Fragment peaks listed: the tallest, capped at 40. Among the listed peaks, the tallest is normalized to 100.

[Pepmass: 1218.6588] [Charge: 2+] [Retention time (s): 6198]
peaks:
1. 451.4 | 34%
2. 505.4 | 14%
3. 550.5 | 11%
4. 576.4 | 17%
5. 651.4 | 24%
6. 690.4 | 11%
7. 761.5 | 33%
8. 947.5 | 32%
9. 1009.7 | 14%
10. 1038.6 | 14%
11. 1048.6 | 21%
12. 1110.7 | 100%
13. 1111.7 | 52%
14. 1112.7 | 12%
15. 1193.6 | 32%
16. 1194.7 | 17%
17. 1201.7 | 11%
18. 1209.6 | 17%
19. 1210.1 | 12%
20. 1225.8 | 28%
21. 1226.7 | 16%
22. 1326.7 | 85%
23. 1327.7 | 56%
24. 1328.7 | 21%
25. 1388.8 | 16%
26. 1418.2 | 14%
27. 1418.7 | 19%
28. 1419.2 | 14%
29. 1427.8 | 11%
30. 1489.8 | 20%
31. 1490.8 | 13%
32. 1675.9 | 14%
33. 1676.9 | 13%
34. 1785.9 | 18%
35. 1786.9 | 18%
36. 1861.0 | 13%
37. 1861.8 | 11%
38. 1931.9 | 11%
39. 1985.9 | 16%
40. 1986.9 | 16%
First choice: [+304.2054]-TVAGGAWTYN[+0.9840]TTSAVTVK[+304.2054] (near certain)
Formula: C95[13C]14H174N26[15N]2O34; Monoisotopic mass: 2435.3158 Da; Matched intensity: 85%; Bond coverage: 12 of 17; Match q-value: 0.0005; Neutral mass: 2435.303 Da; Order not fixed by the main ion series: T1-V2, T12-V15
Peak assignments: 451.4: y1 | 505.4: b2 | 550.5: y2 | 576.4: b3 | 651.4: y3 | 690.4: b5 | 761.5: b6 | 947.5: b7 | 1009.7: y7 | 1048.6: b8 | 1110.7: y8 | 1111.7: y8 M+1 | 1193.6: b9-18 | 1194.7: b9-18 M+1 | 1209.6: parent-18(2+) | 1225.8: y9 | 1226.7: y9 M+1 | 1326.7: b10 | 1327.7: b10 M+1 | 1388.8: y10 | 1427.8: b11 | 1489.8: y11 | 1490.8: y11 M+1 | 1675.9: y12 | 1676.9: y12 M+1 | 1785.9: b15 | 1861.0: y15 | 1861.8: y15 M+1 | 1931.9: y16 | 1985.9: b17 | 1986.9: b17 M+1

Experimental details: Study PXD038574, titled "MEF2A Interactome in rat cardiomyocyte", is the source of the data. Taxon: Rattus norvegicus. Sample conditions: strain: Sprague Dawley; material: primary neonatal cardiomyocytes; treatment: anti-Flag immunoprecipitation; medium: DMEM/F12 with 10% fetal bovine serum; mixed conditions: 3 Flag-MEF2A transfected and 3 non-transfected control IPs. Digest: trypsin. Fragmentation was carried out by CID, with Orbitrap Fusion as the instrument. Fragment tolerance: 0.5 m/z.